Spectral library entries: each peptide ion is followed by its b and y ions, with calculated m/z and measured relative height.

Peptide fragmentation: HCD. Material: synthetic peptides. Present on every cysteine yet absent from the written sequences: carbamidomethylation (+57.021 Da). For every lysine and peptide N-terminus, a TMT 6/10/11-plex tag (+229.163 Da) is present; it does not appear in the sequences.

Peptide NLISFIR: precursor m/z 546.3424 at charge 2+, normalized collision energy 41
175.1190	999	y1+
288.2030	90	y2+
344.2131	440	b1+
435.2714	60	y3+
457.2972	669	b2+
522.3035	130	y4+
570.3813	460	b3+
635.3875	130	y5+
657.4133	739	b4+
748.4716	130	y6+
804.4817	200	b5+

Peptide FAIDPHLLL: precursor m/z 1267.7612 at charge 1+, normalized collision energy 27
377.2386	10	b1+
448.2757	40	b2+
495.3289	20	y4+
561.3598	70	b3+
592.3817	160	y5+
676.3867	999	b4+
707.4086	20	y6+
773.4395	20	b5+
891.5298	20	y8+
910.4984	130	b6+
1023.5825	190	b7+
1136.6665	200	b8+

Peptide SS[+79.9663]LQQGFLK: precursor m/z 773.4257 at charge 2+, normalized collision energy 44
317.2022	609	b1+
376.2757	999	y1+
484.2006	40	b2+
636.4282	130	y3+
693.4497	270	y4+
821.5082	90	y5+
949.5668	90	y6+
1062.6509	30	y7+

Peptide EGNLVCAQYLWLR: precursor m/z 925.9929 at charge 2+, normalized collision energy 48
175.1190	979	y1+
288.2030	160	y2+
359.2128	519	b1+
416.2343	290	b2+
474.2823	90	y3+
530.2772	999	b3+
587.3664	50	y4+
643.3613	779	b4+
742.4297	380	b5+
750.4297	30	y5+
902.4603	160	b6+
949.5254	20	y7+
973.4974	70	b7+
1101.5560	70	b8+
1109.5560	20	y8+

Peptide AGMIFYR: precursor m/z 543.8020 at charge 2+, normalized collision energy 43
175.1190	649	y1+
301.2073	190	b1+
338.1823	90	y2+
358.2288	280	b2+
485.2507	70	y3+
489.2693	999	b3+
598.3348	40	y4+
602.3533	649	b4+
729.3752	30	y5+
749.4218	200	b5+
786.3967	80	y6+

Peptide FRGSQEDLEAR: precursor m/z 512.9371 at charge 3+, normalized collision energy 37
175.1190	250	y1+
246.1561	639	y2+
267.1735	40	b2++
295.6842	40	b3++
339.2003	20	b4++
375.1987	90	y3+
377.2386	30	b1+
403.2296	40	b5++
467.7508	80	b6++
488.2827	270	y4+
525.2643	999	b7++
581.8063	240	b8++
603.3097	170	y5+
646.3276	549	b9++
677.3932	40	b4+
681.8462	100	b10++
732.3522	120	y6+
860.4108	30	y7+
947.4429	10	y8+
1004.4644	50	y9+
1049.5214	60	b7+
1162.6053	20	b8+

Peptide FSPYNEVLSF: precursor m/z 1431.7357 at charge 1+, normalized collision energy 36
377.2386	669	b1+
464.2707	819	b2+
465.2708	400	y4+
561.3234	40	b3+
724.3867	180	b4+
838.4297	340	b5+
967.4723	579	b6+
968.4724	999	y8+
1066.5406	130	b7+

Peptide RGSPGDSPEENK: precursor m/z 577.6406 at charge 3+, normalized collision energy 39
265.6660	10	b3++
342.7032	20	b5++
376.2757	140	y1+
400.2166	999	b6++
423.2319	170	y5++
443.7326	150	b7++
490.3187	190	y2+
492.2590	50	b8++
530.3248	20	b3+
556.7803	110	b9++
619.3613	200	y3+
621.3016	70	b10++
678.3231	30	b11++
684.3990	20	b5+
748.4039	140	y4+
799.4260	160	b6+
845.4566	130	y5+
886.4580	80	b7+
932.4886	140	y6+

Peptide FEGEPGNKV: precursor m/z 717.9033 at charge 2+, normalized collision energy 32
372.2343	20	y5++
377.2386	270	b1+
475.3441	90	y2+
506.2812	330	b2+
563.3027	80	b3+
589.3871	50	y3+
646.4086	50	y4+
659.3638	270	b8++
692.3453	809	b4+
743.4613	999	y5+
789.3980	20	b5+
846.4195	30	b6+
872.5039	30	y6+
929.5254	190	y7+
960.4624	40	b7+
1058.5680	120	y8+

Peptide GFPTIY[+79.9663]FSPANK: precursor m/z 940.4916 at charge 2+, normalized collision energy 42
287.1917	999	b1+
376.2757	360	y1+
434.2601	879	b2+
490.3187	250	y2+
531.3129	60	b3+
561.3558	80	y3+
632.3605	280	b4+
658.4086	639	y4+
745.4446	430	b5+
892.5090	100	y6+
988.4742	50	b6+
1135.5427	60	b7+
1446.7231	10	y10+

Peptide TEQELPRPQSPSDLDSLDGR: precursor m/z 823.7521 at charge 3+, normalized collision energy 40
175.1190	160	y1+
232.1404	999	y2+
331.2179	100	b1+
347.1674	40	y3+
460.2605	190	b2+
542.3034	40	b7++
547.2834	410	y5+
588.3190	160	b3+
645.3021	10	y12++
654.8591	20	b9++
662.3104	30	y6+
698.3751	40	b10++
717.3616	460	b4+
775.3945	200	y7+
790.4175	10	b12++
820.4053	20	y15++
830.4457	210	b5+
847.9310	190	b13++
876.9474	30	y16++
890.4214	20	y8+
904.4730	20	b14++
927.4985	30	b6+
961.9865	120	b15++
977.4534	30	y9+
1005.5025	30	b16++
1070.0193	10	y19++
1074.5062	100	y10+
1119.5580	20	b18++
1148.0687	20	b19++
1161.5382	50	y11+
1386.6495	90	y13+
1694.8547	10	b13+

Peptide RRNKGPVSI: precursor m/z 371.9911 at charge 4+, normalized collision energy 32
132.1019	999	y1+
219.1339	775	y2+
338.5626	224	b4+++
357.5698	469	b5+++
389.9207	775	b6+++
422.9435	938	b7+++
451.9542	489	b8+++
584.3774	184	b6++